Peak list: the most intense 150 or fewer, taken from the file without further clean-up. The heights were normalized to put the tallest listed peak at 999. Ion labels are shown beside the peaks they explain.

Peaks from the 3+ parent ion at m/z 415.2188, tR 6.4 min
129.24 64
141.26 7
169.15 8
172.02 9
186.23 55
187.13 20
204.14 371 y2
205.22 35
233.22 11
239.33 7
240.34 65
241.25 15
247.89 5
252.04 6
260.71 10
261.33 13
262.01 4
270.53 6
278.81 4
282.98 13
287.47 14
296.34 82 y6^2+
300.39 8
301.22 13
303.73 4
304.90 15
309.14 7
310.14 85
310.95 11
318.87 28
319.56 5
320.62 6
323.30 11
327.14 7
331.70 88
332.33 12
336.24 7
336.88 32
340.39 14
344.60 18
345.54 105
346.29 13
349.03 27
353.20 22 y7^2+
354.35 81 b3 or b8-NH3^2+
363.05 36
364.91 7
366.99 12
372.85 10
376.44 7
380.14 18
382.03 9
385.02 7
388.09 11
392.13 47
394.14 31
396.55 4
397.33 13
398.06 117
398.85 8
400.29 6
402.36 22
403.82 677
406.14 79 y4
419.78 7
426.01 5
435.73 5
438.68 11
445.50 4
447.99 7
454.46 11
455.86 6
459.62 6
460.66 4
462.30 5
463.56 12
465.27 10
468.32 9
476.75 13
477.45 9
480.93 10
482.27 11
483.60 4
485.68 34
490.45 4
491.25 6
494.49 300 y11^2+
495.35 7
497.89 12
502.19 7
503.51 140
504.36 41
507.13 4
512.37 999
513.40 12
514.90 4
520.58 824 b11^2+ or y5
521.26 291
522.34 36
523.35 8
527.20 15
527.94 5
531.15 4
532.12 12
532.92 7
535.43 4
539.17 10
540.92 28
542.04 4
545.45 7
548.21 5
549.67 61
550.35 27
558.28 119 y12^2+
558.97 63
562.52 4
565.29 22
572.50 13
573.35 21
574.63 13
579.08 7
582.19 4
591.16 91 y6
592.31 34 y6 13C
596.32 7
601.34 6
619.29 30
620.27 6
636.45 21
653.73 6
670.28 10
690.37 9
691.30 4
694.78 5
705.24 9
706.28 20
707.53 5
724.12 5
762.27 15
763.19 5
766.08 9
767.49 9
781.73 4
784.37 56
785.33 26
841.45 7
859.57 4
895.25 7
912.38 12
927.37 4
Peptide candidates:
* KKPGAGNANSN[+0.9840]GK 98%
Modifications: deamidation on N11 | Monoisotopic mass: 1242.6317 Da | Explained intensity: 32% | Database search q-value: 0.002 | Source protein: Metabotropic glutamate receptor 1 (Grm1, P97772) | Order taken from the database: P3-G6, A8-N9, S10-N11, G12-K13

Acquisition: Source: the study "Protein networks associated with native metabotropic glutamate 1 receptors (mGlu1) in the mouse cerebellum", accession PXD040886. Source organism: Mus musculus. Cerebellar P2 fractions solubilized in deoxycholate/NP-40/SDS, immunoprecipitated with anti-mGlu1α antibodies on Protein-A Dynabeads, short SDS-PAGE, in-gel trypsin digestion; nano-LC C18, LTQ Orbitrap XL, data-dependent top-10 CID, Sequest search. The peptides result from digestion with trypsin. Peptide fragmentation: CID. Fragments were measured at unit resolution, so match them within 0.5 m/z.